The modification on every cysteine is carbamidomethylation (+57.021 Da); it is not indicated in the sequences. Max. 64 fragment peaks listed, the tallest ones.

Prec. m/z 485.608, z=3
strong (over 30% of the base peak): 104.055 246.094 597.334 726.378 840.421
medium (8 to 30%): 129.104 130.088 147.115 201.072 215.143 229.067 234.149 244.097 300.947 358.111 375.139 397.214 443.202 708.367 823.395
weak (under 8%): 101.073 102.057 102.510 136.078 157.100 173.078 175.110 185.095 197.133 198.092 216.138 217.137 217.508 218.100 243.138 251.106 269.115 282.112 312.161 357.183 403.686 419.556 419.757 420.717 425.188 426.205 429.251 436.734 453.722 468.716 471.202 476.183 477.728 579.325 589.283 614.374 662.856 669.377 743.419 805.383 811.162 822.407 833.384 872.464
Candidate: LEQLVEEGKPNAK
Confidence in the match: near certain
Runners-up: none
Molecular formula: C63H107N17O22
Calculated mass: 1453.7777 Da
Share of listed intensity explained: 20%
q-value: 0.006
Neutral mass: 1453.802 Da
Residues the ladder does not order: L1-E2, Q3-V5, G8-K9, P10-A12
Peak labels: y7-NH3 at 726.378 | y1-H2O at 129.104 | y1 at 147.115 | a2 at 215.143 | y1-NH3 at 130.088 | y4 at 429.251 | y8 at 872.464 | b2 at 243.138 | y6 at 614.374 | imm. E at 102.057 | imm. Q at 101.073 | y8^2+ at 436.734 | y12-NH3^2+ at 662.856 | y7 at 743.419
Another precursor seems to contribute: MNELSYSK/2 at m/z 486.24, with y2 at 234.149 | b2 at 246.094 | b3 at 375.139 | y3 at 397.214 | y5 at 597.334 | y7 at 840.421

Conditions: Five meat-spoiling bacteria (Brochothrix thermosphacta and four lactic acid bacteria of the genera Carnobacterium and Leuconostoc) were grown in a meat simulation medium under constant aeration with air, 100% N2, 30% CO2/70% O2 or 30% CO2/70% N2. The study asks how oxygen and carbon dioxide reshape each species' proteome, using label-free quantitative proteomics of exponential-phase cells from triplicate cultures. The digesting enzyme was trypsin. Fragmentation was carried out by HCD, with Q Exactive HF-X as the instrument.